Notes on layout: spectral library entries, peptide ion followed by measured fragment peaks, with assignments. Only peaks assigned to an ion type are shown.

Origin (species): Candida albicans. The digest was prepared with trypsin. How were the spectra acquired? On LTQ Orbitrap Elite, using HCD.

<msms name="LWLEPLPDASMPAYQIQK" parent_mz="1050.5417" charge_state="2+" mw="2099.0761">
<mz_array>300.172 847.475 129.103 1348.664 272.178 159.093 136.076 1558.801 413.259 147.114 130.088 460.222 340.189 397.213 675.334 542.302 284.126 101.072 679.382 674.834 1136.575 388.257 104.054 1047.544 258.145 502.201 1065.540 573.306 1330.659 978.510 300.141</mz_array>
<intensity_array>100 54 53 45 37 36 30 27 26 22 16 14 13 13 13 12 12 10 10 10 10 9 8 7 7 7 7 7 7 6 6</intensity_array>
<assignment>"b2" "y7" "y1-H2O" "y12" "a2" "Imm-W" "Imm-Y" "y14" "b3" "y1" "y1-NH3" "int(PAYQ)" "int(LEP)" "int(LPDA)" "y12(2+) isotope" "b4" "int(PDA)" "Imm-Q" "y5" "y12(2+)" "y10" "y3" "Imm-M" "y9-H2O" "y2-NH3" "int(PDASM)" "y9" "int(PAYQI)" "y12-H2O" "y8" "int(MPA)"</assignment>
</msms>
Posterior probability: 90%

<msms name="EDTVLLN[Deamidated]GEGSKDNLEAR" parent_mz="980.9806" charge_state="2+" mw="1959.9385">
<mz_array>1290.600 346.126 427.184 1403.685 1175.572 328.116 445.195 645.804 246.157 602.330 1516.770 558.280 989.506 702.346 245.078 588.289 540.269 758.888 175.120 417.200 1273.578 971.974 717.356 530.285 1118.547 201.125 298.141 173.130 429.237 227.067 858.948 1272.586 375.201 316.152 314.209 845.453 1386.671 808.924 495.255 653.352 213.160 671.366 1385.670 808.419 217.083 488.286 932.490 243.135 102.056 199.181 1158.538 302.100 185.166 637.294 227.177 693.337 286.142 750.378 415.188 585.299 183.114 296.199</mz_array>
<intensity_array>100 51 48 48 46 45 39 33 29 29 25 23 22 19 18 18 18 17 15 14 13 13 11 10 10 9 8 7 7 7 7 7 7 7 6 6 6 6 5 5 5 5 5 5 4 4 4 4 4 4 4 4 3 3 3 3 3 3 3 3 3 2</intensity_array>
<assignment>"y12" "b3" "b4-H2O" "y13" "y11" "b3-H2O" "b4" "y12(2+)" "y2" "y5" "y14" "b5" "y9" "y13(2+)" "b2" "y11(2+)" "b5-H2O" "y14(2+)" "y1" "a4" "y12-NH3" "prec-H2O(2+)" "y6" "a5" "y10" "int(TV)" "int(DTV-H2O)" "int(TV-CO)" "int(DTVL)" "b2-H2O" "y16(2+)" "y12-H2O" "y3" "int(DTV)" "int(TVL)" "y7" "y13-H2O isotope" "y15(2+) isotope" "y9(2+)" "b6-H2O" "int(VL)" "b6" "y13-H2O" "y15(2+)" "a2" "y4" "y8" "int(LE)" "a1" "int(LL-CO)" "y11-NH3" "int(N[Deamidated]GE)" "int(VL-CO)" "y12-NH3(2+)" "int(LL)" "y13-H2O(2+)" "int(LN[Deamidated]G)" "y14-NH3(2+)" "int(LN[Deamidated]GE)" "y5-NH3" "int(TV-H2O)" "int(TVL-H2O)"</assignment>
</msms>
Posterior probability: 99%